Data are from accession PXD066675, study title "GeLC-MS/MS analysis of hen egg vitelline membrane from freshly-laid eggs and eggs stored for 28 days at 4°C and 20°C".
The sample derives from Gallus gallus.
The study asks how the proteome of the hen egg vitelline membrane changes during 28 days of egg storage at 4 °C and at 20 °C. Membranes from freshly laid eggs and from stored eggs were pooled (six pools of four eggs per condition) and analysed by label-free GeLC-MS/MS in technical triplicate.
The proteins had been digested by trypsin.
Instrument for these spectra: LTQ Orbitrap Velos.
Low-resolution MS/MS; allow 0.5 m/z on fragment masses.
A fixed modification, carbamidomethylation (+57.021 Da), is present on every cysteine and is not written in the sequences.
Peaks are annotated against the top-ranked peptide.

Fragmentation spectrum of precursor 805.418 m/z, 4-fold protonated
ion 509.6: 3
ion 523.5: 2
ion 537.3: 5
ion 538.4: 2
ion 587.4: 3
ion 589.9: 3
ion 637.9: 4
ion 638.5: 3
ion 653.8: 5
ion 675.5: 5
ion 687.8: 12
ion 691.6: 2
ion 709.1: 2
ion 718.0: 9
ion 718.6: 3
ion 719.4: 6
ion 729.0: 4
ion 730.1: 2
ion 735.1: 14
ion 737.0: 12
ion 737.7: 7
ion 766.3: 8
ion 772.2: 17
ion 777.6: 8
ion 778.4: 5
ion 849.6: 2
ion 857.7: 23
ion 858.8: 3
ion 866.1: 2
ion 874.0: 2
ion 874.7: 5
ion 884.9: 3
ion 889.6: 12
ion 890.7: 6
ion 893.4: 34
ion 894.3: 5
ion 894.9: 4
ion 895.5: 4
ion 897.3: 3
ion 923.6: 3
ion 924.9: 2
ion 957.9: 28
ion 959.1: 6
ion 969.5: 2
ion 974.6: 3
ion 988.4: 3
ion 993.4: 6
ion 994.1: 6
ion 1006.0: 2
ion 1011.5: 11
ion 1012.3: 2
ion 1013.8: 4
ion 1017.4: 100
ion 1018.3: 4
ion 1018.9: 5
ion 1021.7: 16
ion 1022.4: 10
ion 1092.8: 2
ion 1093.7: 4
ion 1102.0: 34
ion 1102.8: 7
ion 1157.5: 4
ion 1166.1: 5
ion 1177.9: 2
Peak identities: y19 2+ at 1102.0, y16 2+ at 893.4, y17 2+ at 957.9, y15 2+ at 857.7, y18 2+ at 1021.7, y19 3+ at 735.1, b10 at 889.6, y12 2+ at 687.8, y13 2+ at 737.0, b14 2+ at 718.0, b8 at 719.4, b10 iso1 at 890.7, y5 at 537.3, y5 iso1 at 538.4
Peptide candidates:
#1 AVAGSHPVAVQCQEAQLVVTVH[+15.9949]RDLFGTGR 65%